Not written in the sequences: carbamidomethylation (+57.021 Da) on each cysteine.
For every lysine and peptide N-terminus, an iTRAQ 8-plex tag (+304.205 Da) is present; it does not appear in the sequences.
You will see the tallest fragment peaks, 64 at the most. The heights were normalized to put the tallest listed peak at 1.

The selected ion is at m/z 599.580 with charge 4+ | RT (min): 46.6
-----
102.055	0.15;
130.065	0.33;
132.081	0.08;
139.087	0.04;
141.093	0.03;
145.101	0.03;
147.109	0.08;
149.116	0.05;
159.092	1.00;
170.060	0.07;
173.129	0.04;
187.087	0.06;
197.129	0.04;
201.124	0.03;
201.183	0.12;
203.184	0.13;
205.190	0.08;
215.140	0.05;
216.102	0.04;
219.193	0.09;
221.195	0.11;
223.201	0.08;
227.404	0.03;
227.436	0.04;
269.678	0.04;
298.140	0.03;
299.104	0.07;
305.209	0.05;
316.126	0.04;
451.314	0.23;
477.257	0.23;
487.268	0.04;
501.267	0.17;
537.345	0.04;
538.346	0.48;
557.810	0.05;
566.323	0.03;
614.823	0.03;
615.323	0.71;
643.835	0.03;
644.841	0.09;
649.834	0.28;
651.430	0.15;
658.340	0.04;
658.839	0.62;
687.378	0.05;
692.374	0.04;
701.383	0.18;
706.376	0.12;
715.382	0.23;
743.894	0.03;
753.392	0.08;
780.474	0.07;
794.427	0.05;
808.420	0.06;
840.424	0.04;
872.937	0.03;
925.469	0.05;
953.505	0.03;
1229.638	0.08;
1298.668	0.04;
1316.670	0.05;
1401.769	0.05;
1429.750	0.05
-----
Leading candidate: GDARPAEIDSLWEISK
Reliability: 99%
Cleavages seen: 10 of 15
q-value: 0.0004
Source protein: NADH dehydrogenase [ubiquinone] flavoprotein 1, mitochondrial (NDUFV1, A0A8C2RPN0)
Protein's organism: Capra hircus
Order taken from the database: G1-D2, A3-E7
Ion assignments:
| m/z | ion |
|---|---|
| 102.055 | immonium E |
| 159.092 | immonium W |
| 173.129 | internal-SL-CO |
| 201.124 | internal-SL |
| 269.678 | y2²⁺ |
| 298.140 | internal-PAE |
| 305.209 | intact tag |
| 316.126 | internal-WE |
| 451.314 | y1 |
| 477.257 | b2 |
| 501.267 | b7²⁺ |
| 538.346 | y2 |
| 557.810 | b8²⁺ |
| 615.323 | b9²⁺ |
| 649.834 | b10-H2O²⁺ |
| 651.430 | y3 |
| 658.839 | b10²⁺ |
| 706.376 | b11-H2O²⁺ |
| 715.382 | b11²⁺ |
| 780.474 | y4 |
| 808.420 | b12²⁺ |
| 872.937 | b13²⁺ |
| 1229.638 | b9 |
| 1298.668 | b10-H2O |
| 1316.670 | b10 |
| 1429.750 | b11 |

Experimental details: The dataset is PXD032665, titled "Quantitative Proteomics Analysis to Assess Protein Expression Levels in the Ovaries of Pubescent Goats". Taxonomy: Capra hircus. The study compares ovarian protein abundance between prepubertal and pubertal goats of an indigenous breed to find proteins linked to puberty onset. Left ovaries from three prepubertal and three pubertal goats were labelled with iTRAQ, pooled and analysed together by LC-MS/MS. Experimental condition: strain: Anhui white goat; material: ovary; itraq mix: prepubertal and pubertal ovaries. Digestion enzyme: trypsin. Spectrometer: Q Exactive HF.